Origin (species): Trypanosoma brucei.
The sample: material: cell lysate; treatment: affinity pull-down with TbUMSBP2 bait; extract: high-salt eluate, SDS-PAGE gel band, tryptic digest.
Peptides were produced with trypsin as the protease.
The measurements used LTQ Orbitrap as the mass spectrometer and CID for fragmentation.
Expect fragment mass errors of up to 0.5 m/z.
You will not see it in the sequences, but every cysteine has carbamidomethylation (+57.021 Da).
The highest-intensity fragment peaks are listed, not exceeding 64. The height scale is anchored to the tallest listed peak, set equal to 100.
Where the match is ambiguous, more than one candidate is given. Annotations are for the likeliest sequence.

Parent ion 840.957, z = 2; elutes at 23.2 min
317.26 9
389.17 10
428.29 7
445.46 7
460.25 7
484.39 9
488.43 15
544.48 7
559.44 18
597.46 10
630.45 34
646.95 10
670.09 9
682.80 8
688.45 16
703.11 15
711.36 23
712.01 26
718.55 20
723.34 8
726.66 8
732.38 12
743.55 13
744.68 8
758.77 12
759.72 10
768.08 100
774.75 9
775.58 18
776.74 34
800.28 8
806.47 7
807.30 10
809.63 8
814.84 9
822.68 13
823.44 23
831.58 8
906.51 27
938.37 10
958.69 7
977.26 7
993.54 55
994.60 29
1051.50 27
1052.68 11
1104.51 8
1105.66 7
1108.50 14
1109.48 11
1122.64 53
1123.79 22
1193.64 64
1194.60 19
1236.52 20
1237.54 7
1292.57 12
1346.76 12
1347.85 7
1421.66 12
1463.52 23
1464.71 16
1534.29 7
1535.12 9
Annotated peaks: 317.26 -> y(3)+; 389.17 -> b(3)+; 428.29 -> y(4)-NH3+; 445.46 -> y(4)+; 460.25 -> a(4)+; 488.43 -> b(4)+ or y(9)-H2O++; 559.44 -> b(5)+; 597.46 -> y(11)++; 630.45 -> y(6)+; 646.95 -> y(12)++; 688.45 -> b(6)+; 711.36 -> y(13)++; 732.38 -> b(13)++; 743.55 -> y(7)+; 744.68 -> y(7)+ 13C; 768.08 -> b(14)++; 775.58 -> y(14)++ or b(7)+; 906.51 -> y(8)+; 938.37 -> b(8)+; 993.54 -> y(9)+; 994.60 -> y(9)+ 13C; 1051.50 -> b(9)+; 1052.68 -> b(9)+ 13C; 1104.51 -> y(10)-H2O+; 1108.50 -> b(10)+; 1109.48 -> b(10)+ 13C; 1122.64 -> y(10)+; 1123.79 -> y(10)+ 13C; 1193.64 -> y(11)+; 1194.60 -> y(11)+ 13C; 1236.52 -> b(11)+; 1237.54 -> b(11)+ 13C; 1292.57 -> y(12)+; 1346.76 -> b(12)-H2O+; 1347.85 -> b(12)-H2O+ 13C; 1421.66 -> y(13)+
Rank 1: MKEVAESYLGKQVAK
Match probability: 98%
PTMs: none; Chemical formula: C74H125N19O23S; Intensity explained: 69%; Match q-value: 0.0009; Protein: Heat shock 70 kDa protein 4 (P11145); Protein positions: 128-142; Neutral mass: 1679.899 Da; Residues the ladder does not order: M1-K2